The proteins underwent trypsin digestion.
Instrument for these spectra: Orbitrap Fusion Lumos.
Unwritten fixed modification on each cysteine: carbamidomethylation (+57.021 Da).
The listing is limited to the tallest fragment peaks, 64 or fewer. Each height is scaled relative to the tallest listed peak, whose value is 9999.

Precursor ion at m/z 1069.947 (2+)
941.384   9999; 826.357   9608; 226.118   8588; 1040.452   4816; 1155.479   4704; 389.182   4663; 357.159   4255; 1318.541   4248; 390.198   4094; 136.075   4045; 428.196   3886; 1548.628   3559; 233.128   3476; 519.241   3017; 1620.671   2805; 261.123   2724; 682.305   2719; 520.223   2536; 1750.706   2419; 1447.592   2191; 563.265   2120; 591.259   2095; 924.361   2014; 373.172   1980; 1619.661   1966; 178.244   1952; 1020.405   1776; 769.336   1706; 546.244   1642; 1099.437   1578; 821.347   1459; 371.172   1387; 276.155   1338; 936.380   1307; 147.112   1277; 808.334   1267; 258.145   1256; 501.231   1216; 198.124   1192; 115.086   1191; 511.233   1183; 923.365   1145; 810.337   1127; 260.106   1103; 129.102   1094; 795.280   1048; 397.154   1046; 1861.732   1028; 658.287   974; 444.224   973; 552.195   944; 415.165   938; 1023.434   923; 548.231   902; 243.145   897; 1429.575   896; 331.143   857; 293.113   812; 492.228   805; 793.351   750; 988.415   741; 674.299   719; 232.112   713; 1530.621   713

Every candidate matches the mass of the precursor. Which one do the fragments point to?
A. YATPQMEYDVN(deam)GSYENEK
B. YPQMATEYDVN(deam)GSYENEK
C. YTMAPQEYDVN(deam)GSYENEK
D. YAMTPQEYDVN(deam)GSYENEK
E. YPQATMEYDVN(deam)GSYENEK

Chosen: B (YPQMATEYDVN(deam)GSYENEK). Matched b and y fragment ions: 16 for A, 23 for B, 16 for C, 16 for D and 19 for E.

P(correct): 99%
Explained peaks: 147.112 is y1, 276.155 is y2, 390.198 is y3, 519.241 is y4, 682.305 is y5, 769.336 is y6, 826.357 is y7, 941.384 is y8, 1040.452 is y9, 1155.479 is y10, 1318.541 is y11, 1447.592 is y12, 1548.628 is y13, 1619.661 is y14, 810.337 is y14^2, 1750.706 is y15, 988.415 is y17^2, 261.123 is b2, 389.182 is b3, 520.223 is b4, 591.259 is b5, 821.347 is b7, 1099.437 is b9, 129.102 is y1-H2O, 258.145 is y2-H2O, 373.172 is y3-NH3, 501.231 is y4-H2O, 923.365 is y8-H2O, 924.361 is y8-NH3, 1023.434 is y9-NH3, 1429.575 is y12-H2O, 1530.621 is y13-H2O, 1861.732 is y16-NH3, 371.172 is b3-H2O, 674.299 is b6-H2O, 233.128 is a2, 492.228 is a4, 563.265 is a5, 793.351 is a7, 198.124 is internal PQ-CO, 226.118 is internal PQ, 232.112 is internal QM-CO, 260.106 is internal QM, 293.113 is internal EY, 331.143 is internal QMA, 357.159 is internal PQM, 428.196 is internal PQMA, 658.287 is internal PQMATE, 136.075 is imm(Y), 1620.671 is y14 iso1